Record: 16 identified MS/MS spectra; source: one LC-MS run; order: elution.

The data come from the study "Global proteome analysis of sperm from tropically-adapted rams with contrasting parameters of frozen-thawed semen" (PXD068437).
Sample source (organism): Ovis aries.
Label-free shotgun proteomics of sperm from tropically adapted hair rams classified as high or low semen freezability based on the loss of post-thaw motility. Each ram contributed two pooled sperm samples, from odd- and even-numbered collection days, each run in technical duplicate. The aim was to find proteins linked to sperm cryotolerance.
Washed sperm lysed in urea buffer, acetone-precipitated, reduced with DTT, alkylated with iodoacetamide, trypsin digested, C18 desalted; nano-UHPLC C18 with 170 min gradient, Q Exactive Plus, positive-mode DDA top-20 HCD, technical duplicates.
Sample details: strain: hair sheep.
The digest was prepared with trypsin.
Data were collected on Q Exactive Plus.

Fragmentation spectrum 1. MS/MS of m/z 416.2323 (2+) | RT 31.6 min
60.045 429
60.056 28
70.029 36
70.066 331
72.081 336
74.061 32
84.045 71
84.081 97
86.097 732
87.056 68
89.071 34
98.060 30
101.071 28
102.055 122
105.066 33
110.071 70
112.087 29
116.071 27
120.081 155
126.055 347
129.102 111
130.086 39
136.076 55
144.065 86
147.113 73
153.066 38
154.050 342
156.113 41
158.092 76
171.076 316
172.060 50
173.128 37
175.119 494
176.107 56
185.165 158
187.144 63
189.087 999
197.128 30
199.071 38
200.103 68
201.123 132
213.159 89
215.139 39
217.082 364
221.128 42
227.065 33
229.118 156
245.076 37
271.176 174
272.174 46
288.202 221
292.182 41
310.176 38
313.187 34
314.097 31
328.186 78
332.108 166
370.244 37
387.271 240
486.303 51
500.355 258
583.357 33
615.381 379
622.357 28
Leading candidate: SEDLVLR (prob. 99%)
Ion assignments: [(175.119, "y1"), (288.202, "y2"), (387.271, "y3"), (500.355, "y4"), (615.381, "y5"), (217.082, "b2"), (332.108, "b3"), (158.092, "y1-NH3"), (271.176, "y2-NH3"), (370.244, "y3-NH3"), (199.071, "b2-H2O"), (314.097, "b3-H2O"), (60.045, "a1"), (189.087, "a2"), (185.165, "LV-CO internal"), (201.123, "DL-CO internal"), (213.159, "LV internal"), (227.065, "ED-H2O internal"), (229.118, "DL internal"), (245.076, "ED internal"), (328.186, "DLV internal"), (72.081, "V immonium"), (84.045, "E-H2O immonium"), (86.097, "L/I immonium"), (102.055, "E immonium"), (112.087, "R-NH3 immonium")]

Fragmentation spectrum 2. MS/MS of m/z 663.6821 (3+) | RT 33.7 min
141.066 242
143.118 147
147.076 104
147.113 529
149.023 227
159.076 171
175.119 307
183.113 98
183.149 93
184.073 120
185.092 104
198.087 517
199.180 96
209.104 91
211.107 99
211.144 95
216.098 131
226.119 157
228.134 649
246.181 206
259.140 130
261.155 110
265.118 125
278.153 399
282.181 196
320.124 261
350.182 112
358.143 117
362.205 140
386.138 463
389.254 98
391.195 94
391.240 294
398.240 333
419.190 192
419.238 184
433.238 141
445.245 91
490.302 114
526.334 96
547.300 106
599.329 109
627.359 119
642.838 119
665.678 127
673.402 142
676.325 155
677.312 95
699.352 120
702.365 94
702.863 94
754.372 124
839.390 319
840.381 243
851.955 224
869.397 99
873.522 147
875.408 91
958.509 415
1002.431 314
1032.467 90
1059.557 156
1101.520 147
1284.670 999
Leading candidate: GTGAPLAHPQTPSFHTTLR (prob. 99%)
Ion assignments: [(175.119, "y1"), (389.254, "y3"), (490.302, "y4"), (627.359, "y5"), (958.509, "y8"), (1059.557, "y9"), (1284.670, "y11"), (642.838, "y11 2+"), (851.955, "y15 2+"), (159.076, "b2"), (216.098, "b3"), (702.365, "y12-H2O 2+"), (141.066, "b2-H2O"), (198.087, "b3-H2O"), (226.119, "GAP internal"), (282.181, "APL internal"), (419.238, "PLAH internal"), (702.863, "y12-H2O 2+ M+1")]

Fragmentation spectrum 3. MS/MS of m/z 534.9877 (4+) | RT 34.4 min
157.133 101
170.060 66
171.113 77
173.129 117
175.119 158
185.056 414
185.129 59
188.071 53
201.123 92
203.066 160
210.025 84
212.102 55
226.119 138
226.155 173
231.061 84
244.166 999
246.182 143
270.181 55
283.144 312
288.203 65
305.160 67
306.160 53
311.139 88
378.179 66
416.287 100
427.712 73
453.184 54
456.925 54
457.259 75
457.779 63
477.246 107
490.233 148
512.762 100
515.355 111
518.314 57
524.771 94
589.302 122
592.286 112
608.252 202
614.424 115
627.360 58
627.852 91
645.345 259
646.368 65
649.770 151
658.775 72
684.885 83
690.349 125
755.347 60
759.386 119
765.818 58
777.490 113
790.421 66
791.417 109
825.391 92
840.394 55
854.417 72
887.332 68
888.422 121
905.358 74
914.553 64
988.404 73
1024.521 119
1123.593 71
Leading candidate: YFSFHHSHGDTMTVMDPK (prob. 90%)
Ion assignments: [(244.166, "y2"), (490.233, "y4"), (589.302, "y5"), (690.349, "y6"), (311.139, "b2"), (608.252, "b10 2+"), (658.775, "b11 2+"), (226.155, "y2-H2O"), (649.770, "b11-H2O 2+"), (765.818, "b13-H2O 2+"), (283.144, "a2")]

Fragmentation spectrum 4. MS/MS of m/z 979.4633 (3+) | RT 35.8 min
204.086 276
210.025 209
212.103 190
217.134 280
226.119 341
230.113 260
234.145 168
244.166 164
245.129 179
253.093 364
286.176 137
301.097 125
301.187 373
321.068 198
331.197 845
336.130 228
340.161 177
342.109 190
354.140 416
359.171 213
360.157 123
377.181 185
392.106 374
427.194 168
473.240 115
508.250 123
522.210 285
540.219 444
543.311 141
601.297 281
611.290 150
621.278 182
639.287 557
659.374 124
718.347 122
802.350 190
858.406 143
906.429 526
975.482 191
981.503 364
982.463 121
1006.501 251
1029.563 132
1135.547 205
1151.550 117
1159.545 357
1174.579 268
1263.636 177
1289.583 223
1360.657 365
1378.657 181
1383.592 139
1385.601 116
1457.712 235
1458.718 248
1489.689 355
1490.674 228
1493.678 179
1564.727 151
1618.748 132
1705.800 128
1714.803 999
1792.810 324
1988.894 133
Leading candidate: QTFLEPQNSVSSEETDDNKQNTLPSK (prob. 90%)
Ion assignments: [(234.145, "y2"), (331.197, "y3"), (659.374, "y6"), (1029.563, "y9"), (1360.657, "y12"), (1489.689, "y13"), (1618.748, "y14"), (1705.800, "y15"), (1159.545, "y21 2+"), (230.113, "b2"), (377.181, "b3"), (1792.810, "b16"), (212.103, "b2-H2O"), (359.171, "b3-H2O"), (360.157, "b3-NH3"), (473.240, "b4-NH3"), (601.297, "b5-H2O"), (340.161, "PQN internal"), (427.194, "PQNS internal")]
Looks chimeric with: C[+57.0215]C[+57.0215]AADDKEGC[+57.0215]FVLEGPK/2 at m/z 978.42, with y2 244.166, y3 301.187, b2 321.068, b3 392.106, y5 543.311, y9 1006.501, y10 1135.547, y11 1263.636, y12 1378.657, y14 1564.727

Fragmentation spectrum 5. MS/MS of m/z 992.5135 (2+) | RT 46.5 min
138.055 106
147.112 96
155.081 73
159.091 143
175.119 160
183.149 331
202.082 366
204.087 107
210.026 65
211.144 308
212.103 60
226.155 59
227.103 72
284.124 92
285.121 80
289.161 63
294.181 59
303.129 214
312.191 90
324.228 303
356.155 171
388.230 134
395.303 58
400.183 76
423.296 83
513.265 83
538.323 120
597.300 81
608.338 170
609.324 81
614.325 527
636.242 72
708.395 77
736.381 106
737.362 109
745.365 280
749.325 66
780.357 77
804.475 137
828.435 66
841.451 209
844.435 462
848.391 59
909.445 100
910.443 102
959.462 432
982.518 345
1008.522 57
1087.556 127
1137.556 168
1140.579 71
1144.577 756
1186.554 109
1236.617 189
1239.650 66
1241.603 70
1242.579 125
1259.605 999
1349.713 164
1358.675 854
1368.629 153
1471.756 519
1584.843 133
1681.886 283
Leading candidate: SNTPILVDGKDVMPEVNR (prob. 99%)
Ion assignments: [(175.119, "y1"), (289.161, "y2"), (388.230, "y3"), (614.325, "y5"), (745.365, "y6"), (844.435, "y7"), (959.462, "y8"), (1087.556, "y9"), (1144.577, "y10"), (1259.605, "y11"), (1358.675, "y12"), (1471.756, "y13"), (736.381, "y13 2+"), (1584.843, "y14"), (1681.886, "y15"), (841.451, "y15 2+"), (202.082, "b2"), (303.129, "b3"), (400.183, "b4"), (513.265, "b5"), (1140.579, "b11"), (1239.650, "b12"), (597.300, "y5-NH3"), (1241.603, "y11-H2O"), (1242.579, "y11-NH3"), (285.121, "b3-H2O"), (608.338, "b6-H2O"), (609.324, "b6-NH3"), (708.395, "b7-NH3"), (183.149, "PI-CO internal"), (211.144, "PI internal"), (227.103, "PE internal"), (294.181, "TPI-H2O internal"), (312.191, "TPI internal"), (324.228, "PIL internal"), (423.296, "PILV internal"), (538.323, "PILVD internal")]

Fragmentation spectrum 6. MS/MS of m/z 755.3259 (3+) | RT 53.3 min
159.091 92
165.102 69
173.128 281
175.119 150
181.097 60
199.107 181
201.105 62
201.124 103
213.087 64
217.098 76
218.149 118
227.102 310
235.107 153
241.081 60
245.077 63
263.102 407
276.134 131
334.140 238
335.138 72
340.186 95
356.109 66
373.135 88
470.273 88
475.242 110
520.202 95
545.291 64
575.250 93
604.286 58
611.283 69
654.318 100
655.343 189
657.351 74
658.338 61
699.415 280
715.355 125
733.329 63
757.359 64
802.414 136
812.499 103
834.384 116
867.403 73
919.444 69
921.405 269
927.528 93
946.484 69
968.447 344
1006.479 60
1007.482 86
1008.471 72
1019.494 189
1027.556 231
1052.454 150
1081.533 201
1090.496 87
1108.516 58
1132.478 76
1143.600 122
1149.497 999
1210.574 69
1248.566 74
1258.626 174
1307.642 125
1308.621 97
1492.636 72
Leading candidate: FDAYFQEDVPMSTEEHYR (prob. 99%)
Ion assignments: [(175.119, "y1"), (475.242, "y3"), (604.286, "y4"), (733.329, "y5"), (834.384, "y6"), (921.405, "y7"), (1052.454, "y8"), (1149.497, "y9"), (575.250, "y9 2+"), (1248.566, "y10"), (1492.636, "y12"), (263.102, "b2"), (334.140, "b3"), (1132.478, "y9-NH3"), (235.107, "a2"), (373.135, "QED internal"), (520.202, "FQED internal")]

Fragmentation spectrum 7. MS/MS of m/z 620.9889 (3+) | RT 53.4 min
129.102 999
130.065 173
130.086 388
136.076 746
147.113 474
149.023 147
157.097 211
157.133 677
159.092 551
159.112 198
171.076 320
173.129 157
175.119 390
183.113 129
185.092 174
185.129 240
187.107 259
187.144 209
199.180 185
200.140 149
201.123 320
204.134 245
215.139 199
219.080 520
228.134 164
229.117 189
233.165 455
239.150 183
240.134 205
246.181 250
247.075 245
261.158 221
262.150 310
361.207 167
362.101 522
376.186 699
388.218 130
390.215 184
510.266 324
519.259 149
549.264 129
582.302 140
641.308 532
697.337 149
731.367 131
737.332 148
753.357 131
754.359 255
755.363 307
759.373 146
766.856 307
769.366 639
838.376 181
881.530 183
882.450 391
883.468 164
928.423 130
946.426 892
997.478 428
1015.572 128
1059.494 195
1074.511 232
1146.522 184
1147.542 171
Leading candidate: ALFLDVQKPSQDEWGK (prob. 90%)
Ion assignments: [(147.113, "y1"), (204.134, "y2"), (390.215, "y3"), (519.259, "y4"), (946.426, "y8"), (185.129, "b2"), (129.102, "y1-H2O"), (130.086, "y1-NH3"), (187.107, "y2-NH3"), (928.423, "y8-H2O"), (157.133, "a2"), (376.186, "FLD internal"), (159.092, "W immonium")]

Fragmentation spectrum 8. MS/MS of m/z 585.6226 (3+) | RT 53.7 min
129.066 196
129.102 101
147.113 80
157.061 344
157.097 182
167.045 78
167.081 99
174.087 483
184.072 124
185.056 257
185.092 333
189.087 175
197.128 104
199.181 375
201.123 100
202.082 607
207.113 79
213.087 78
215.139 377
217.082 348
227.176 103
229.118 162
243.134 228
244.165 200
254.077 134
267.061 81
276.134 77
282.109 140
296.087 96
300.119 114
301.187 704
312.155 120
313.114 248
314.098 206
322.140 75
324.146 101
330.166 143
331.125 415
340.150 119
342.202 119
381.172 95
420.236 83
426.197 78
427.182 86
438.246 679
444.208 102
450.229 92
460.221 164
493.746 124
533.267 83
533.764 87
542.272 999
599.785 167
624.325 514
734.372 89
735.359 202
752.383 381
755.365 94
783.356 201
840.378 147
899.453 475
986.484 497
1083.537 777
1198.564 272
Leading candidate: NSELIDPSFQWHGPK (prob. 99%)
Ion assignments: [(147.113, "y1"), (244.165, "y2"), (301.187, "y3"), (438.246, "y4"), (624.325, "y5"), (752.383, "y6"), (899.453, "y7"), (450.229, "y7 2+"), (986.484, "y8"), (493.746, "y8 2+"), (1083.537, "y9"), (542.272, "y9 2+"), (1198.564, "y10"), (599.785, "y10 2+"), (202.082, "b2"), (331.125, "b3"), (444.208, "b4"), (129.102, "y1-H2O"), (420.236, "y4-H2O"), (735.359, "y6-NH3"), (533.267, "y9-H2O 2+"), (533.764, "y9-NH3 2+"), (184.072, "b2-H2O"), (185.056, "b2-NH3"), (313.114, "b3-H2O"), (314.098, "b3-NH3"), (426.197, "b4-H2O"), (427.182, "b4-NH3"), (174.087, "a2"), (157.097, "PS-CO internal"), (167.081, "PS-H2O internal"), (185.092, "PS internal"), (189.087, "SE-CO internal"), (199.181, "LI-CO internal"), (201.123, "ID-CO internal"), (213.087, "DP internal"), (215.139, "EL-CO internal"), (217.082, "SE internal"), (227.176, "LI internal"), (229.118, "ID internal"), (243.134, "EL internal"), (276.134, "FQ internal"), (282.109, "DPS-H2O internal"), (300.119, "DPS internal"), (312.155, "SEL-H2O internal"), (324.146, "WH internal"), (330.166, "SEL internal"), (342.202, "LID internal"), (460.221, "PSFQ internal"), (783.356, "PSFQWH internal")]

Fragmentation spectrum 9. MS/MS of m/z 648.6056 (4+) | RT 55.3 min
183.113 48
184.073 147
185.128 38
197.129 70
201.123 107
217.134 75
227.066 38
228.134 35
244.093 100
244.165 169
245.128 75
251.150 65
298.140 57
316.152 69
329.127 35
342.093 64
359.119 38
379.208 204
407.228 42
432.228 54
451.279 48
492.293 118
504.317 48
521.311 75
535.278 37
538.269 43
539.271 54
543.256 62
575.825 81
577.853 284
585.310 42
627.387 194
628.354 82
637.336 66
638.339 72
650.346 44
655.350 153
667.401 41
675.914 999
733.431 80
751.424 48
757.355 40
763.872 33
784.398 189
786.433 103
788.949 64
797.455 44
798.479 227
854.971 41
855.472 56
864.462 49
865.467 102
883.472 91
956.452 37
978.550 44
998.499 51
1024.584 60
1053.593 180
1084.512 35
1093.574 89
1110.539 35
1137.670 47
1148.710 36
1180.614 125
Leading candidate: LQHLYEVDQDPVLSRPVTVNLR (prob. 99%)
Ion assignments: [(798.479, "y7"), (521.311, "y9 2+"), (577.853, "y10 2+"), (627.387, "y11 2+"), (675.914, "y12 2+"), (733.431, "y13 2+"), (797.455, "y14 2+"), (854.971, "y15 2+"), (379.208, "b3"), (492.293, "b4"), (655.350, "b5"), (784.398, "b6"), (883.472, "b7"), (998.499, "b8"), (1024.584, "y9-NH3"), (1137.670, "y10-NH3"), (667.401, "y12-NH3 2+"), (788.949, "y14-NH3 2+"), (855.472, "a7"), (183.113, "LS-H2O internal"), (197.129, "PV internal"), (201.123, "LS internal"), (228.134, "NL internal"), (244.093, "DQ internal"), (251.150, "HL internal"), (359.119, "DQD internal"), (543.256, "HLYE internal")]

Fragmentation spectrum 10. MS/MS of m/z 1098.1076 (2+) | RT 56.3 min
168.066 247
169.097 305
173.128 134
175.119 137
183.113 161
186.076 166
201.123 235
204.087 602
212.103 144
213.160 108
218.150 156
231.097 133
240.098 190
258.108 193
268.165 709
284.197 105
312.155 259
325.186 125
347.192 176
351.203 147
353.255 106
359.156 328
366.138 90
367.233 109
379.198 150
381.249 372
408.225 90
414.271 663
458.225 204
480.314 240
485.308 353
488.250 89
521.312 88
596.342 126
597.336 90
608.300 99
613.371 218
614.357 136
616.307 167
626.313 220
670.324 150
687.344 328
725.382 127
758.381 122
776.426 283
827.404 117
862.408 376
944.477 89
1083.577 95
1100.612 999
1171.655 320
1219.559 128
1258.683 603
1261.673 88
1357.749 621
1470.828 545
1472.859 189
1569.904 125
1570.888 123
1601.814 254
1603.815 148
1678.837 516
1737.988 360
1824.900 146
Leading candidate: VTEQPAVIVSAPNLYQAPVAK (prob. 99%)
Ion assignments: [(218.150, "y2"), (414.271, "y4"), (485.308, "y5"), (613.371, "y6"), (776.426, "y7"), (1100.612, "y10"), (1171.655, "y11"), (1258.683, "y12"), (1357.749, "y13"), (1470.828, "y14"), (1569.904, "y15"), (1737.988, "y17"), (201.123, "b2"), (458.225, "b4"), (626.313, "b6"), (725.382, "b7"), (596.342, "y6-NH3"), (1083.577, "y10-NH3"), (183.113, "b2-H2O"), (312.155, "b3-H2O"), (608.300, "b6-H2O"), (173.128, "a2"), (169.097, "PA internal"), (212.103, "PN internal"), (213.160, "VI internal"), (231.097, "TE internal"), (240.098, "EQ-H2O internal"), (258.108, "EQ internal"), (268.165, "PAV internal"), (284.197, "AVI internal"), (325.186, "PNL internal"), (359.156, "TEQ internal"), (381.249, "PAVI internal"), (488.250, "PNLY internal"), (616.307, "PNLYQ internal"), (687.344, "PNLYQA internal")]

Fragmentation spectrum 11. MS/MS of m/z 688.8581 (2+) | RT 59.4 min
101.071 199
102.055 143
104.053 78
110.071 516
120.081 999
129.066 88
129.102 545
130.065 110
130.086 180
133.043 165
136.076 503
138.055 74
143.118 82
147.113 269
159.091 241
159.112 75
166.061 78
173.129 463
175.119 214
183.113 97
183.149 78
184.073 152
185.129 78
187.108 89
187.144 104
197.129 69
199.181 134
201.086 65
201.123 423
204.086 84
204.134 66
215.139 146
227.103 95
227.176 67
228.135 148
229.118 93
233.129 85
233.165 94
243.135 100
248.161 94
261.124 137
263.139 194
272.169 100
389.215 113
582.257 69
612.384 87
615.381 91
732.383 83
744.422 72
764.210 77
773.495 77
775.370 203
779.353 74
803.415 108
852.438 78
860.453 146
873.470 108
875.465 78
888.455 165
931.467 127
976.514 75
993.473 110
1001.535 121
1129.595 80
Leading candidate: SLAETMELLNQK (prob. 99%)
Ion assignments: [(147.113, "y1"), (389.215, "y3"), (615.381, "y5"), (744.422, "y6"), (875.465, "y7"), (976.514, "y8"), (201.123, "b2"), (129.102, "y1-H2O"), (130.086, "y1-NH3"), (183.113, "b2-H2O"), (173.129, "a2"), (101.071, "Q immonium"), (102.055, "E immonium"), (104.053, "M immonium")]

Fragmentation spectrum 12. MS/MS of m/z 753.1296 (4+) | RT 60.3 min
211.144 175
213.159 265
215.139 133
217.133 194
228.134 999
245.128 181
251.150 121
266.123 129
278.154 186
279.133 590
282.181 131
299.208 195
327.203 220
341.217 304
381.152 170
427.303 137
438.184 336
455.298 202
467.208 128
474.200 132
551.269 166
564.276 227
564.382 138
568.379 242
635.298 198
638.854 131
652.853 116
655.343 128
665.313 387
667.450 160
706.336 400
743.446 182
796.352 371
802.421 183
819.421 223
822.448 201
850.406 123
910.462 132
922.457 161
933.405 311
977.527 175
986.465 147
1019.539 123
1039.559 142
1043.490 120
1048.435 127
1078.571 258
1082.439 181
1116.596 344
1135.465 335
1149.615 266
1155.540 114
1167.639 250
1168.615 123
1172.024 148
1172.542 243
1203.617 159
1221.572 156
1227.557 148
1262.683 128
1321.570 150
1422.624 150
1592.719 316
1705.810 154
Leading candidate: KVGAVIVEQDGAHLGLTSVSDHMNLC[+57.0215]MK (prob. 99%)
Ion assignments: [(278.154, "y2"), (438.184, "y3"), (551.269, "y4"), (665.313, "y5"), (796.352, "y6"), (933.405, "y7"), (467.208, "y7 2+"), (1048.435, "y8"), (1135.465, "y9"), (1321.570, "y11"), (1422.624, "y12"), (1592.719, "y14"), (1705.810, "y15"), (1043.490, "y19 2+"), (1172.024, "y21 2+"), (1221.572, "y22 2+"), (455.298, "b5"), (568.379, "b6"), (667.450, "b7"), (1167.639, "b12"), (652.853, "b13 2+"), (211.144, "b2-NH3"), (1149.615, "b12-H2O"), (427.303, "a5"), (228.134, "VGA internal"), (266.123, "GAH internal"), (327.203, "VGAV internal"), (341.217, "GAVI internal"), (381.152, "DGAH internal")]

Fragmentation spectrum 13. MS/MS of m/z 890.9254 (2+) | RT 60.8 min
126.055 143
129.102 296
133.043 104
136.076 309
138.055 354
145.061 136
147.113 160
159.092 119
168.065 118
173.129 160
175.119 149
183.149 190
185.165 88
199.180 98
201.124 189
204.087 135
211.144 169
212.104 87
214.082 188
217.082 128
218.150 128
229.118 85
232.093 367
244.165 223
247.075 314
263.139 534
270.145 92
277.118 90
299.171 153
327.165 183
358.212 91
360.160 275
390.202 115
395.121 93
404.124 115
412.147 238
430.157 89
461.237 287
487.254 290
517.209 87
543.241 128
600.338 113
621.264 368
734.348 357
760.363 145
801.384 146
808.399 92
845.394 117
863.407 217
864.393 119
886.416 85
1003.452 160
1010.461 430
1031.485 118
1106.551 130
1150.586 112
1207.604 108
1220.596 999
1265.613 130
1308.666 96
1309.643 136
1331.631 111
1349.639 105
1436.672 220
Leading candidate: SGSLSEPIFELC[+57.0215]GADAK (prob. 99%)
Ion assignments: [(147.113, "y1"), (218.150, "y2"), (461.237, "y5"), (621.264, "y6"), (734.348, "y7"), (1010.461, "y9"), (1220.596, "y11"), (1349.639, "y12"), (1436.672, "y13"), (145.061, "b2"), (232.093, "b3"), (129.102, "y1-H2O"), (201.124, "y2-NH3"), (1331.631, "y12-H2O"), (214.082, "b3-H2O"), (327.165, "b4-H2O"), (543.241, "b6-H2O"), (358.212, "PIF internal"), (390.202, "IFE internal"), (404.124, "C[+57.0215]GAD internal"), (487.254, "EPIF internal"), (600.338, "PIFEL internal"), (133.043, "C(cam) immonium")]
Looks chimeric with: MDLLTTVQAHYTYPK/2 at m/z 890.95, with y2 244.165, b2 247.075, b3 360.160, y6 808.399, y10 1207.604, y11 1308.666

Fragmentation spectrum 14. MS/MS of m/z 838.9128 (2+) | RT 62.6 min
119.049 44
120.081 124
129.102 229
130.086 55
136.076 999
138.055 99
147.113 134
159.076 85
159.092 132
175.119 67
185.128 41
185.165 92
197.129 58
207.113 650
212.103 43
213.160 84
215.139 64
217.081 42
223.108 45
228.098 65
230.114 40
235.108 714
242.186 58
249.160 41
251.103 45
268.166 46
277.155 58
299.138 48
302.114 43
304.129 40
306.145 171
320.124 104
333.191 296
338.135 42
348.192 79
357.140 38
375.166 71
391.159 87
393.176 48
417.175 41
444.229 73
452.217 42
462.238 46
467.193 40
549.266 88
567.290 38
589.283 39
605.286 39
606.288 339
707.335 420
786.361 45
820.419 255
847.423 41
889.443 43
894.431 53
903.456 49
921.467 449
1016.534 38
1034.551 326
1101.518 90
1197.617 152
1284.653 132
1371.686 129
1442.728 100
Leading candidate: YAASSYLTLTGSEWK (prob. 99%)
Ion assignments: [(147.113, "y1"), (333.191, "y2"), (462.238, "y3"), (549.266, "y4"), (606.288, "y5"), (707.335, "y6"), (820.419, "y7"), (921.467, "y8"), (1034.551, "y9"), (1197.617, "y10"), (1284.653, "y11"), (1371.686, "y12"), (235.108, "b2"), (306.145, "b3"), (393.176, "b4"), (129.102, "y1-H2O"), (130.086, "y1-NH3"), (444.229, "y3-H2O"), (903.456, "y8-H2O"), (1016.534, "y9-H2O"), (375.166, "b4-H2O"), (207.113, "a2"), (159.076, "AS internal"), (197.129, "LT-H2O internal"), (212.103, "AAS-H2O internal"), (215.139, "LT internal"), (217.081, "SE internal"), (223.108, "SY-CO internal"), (230.114, "AAS internal"), (249.160, "YL-CO internal"), (251.103, "SY internal"), (277.155, "YL internal"), (320.124, "SSY-H2O internal"), (338.135, "SSY internal"), (136.076, "Y immonium"), (159.092, "W immonium")]

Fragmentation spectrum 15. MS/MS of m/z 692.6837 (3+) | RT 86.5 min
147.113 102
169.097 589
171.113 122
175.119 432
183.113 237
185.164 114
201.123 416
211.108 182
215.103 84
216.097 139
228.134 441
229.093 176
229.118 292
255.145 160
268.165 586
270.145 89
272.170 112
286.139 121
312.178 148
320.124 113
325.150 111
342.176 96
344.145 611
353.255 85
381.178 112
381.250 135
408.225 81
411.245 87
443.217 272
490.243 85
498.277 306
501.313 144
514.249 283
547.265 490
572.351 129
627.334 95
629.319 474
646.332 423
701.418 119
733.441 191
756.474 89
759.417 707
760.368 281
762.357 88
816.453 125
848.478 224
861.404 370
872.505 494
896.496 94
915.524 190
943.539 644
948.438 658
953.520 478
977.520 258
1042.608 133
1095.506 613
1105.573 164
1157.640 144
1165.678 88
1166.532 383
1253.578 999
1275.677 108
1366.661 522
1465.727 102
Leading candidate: LNNTPAVISAFSTMMSVHR (prob. 99%)
Ion assignments: [(175.119, "y1"), (312.178, "y2"), (411.245, "y3"), (498.277, "y4"), (629.319, "y5"), (861.404, "y7"), (948.438, "y8"), (1095.506, "y9"), (1166.532, "y10"), (1253.578, "y11"), (1366.661, "y12"), (1465.727, "y13"), (228.134, "b2"), (342.176, "b3"), (211.108, "b2-NH3"), (325.150, "b3-NH3"), (268.165, "PAV internal"), (270.145, "TPA internal"), (320.124, "STM internal"), (381.250, "PAVI internal")]

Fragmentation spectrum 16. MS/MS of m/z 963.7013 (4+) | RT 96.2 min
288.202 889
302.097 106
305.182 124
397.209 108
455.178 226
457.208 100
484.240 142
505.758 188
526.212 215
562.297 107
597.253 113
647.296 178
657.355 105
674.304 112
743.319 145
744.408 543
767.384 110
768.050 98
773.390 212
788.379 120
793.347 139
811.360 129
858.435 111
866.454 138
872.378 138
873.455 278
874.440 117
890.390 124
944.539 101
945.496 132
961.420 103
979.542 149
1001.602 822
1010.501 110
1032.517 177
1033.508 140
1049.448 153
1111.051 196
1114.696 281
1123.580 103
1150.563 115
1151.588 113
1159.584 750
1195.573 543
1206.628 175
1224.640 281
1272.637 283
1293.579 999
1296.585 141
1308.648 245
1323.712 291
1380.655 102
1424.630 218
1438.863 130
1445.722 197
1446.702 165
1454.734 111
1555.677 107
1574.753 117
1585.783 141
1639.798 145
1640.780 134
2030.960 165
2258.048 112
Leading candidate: EIDDAAQFAMTDPEPPLEELGHHIYSSNPPFDIR (prob. 90%)
Ion assignments: [(288.202, "y2"), (744.408, "y6"), (858.435, "y7"), (945.496, "y8"), (1032.517, "y9"), (1195.573, "y10"), (1308.648, "y11"), (1445.722, "y12"), (1639.798, "y14"), (1111.051, "y19 2+"), (1159.584, "y20 2+"), (773.390, "y20 3+"), (1272.637, "y22 2+"), (1380.655, "y24 2+"), (743.319, "b7"), (890.390, "b8"), (961.420, "b9"), (1150.563, "y20-H2O 2+"), (455.178, "b4-H2O"), (526.212, "b5-H2O"), (597.253, "b6-H2O"), (872.378, "b8-H2O"), (302.097, "DDA internal"), (457.208, "PPFD internal")]